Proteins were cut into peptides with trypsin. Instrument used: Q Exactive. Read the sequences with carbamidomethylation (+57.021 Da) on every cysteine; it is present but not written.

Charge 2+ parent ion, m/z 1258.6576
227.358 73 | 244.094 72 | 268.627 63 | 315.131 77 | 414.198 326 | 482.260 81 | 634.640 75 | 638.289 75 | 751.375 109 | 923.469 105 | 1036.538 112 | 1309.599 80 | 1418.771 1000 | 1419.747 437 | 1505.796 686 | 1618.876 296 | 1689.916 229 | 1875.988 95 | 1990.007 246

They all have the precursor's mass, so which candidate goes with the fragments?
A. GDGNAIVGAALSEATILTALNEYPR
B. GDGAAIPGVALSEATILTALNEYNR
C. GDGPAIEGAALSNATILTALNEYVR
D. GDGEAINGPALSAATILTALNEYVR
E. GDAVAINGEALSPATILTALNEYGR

The answer is E. Matches among the b and y ions: 0 for A, 0 for B, 0 for C, 0 for D and 12 for E.

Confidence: confident
Annotation:
- 638.289: y5
- 751.375: y6
- 923.469: y8
- 1036.538: y9
- 1418.771: y13
- 1505.796: y14
- 1618.876: y15
- 1689.916: y16
- 1875.988: y18
- 1990.007: y19
- 244.094: b3
- 414.198: b5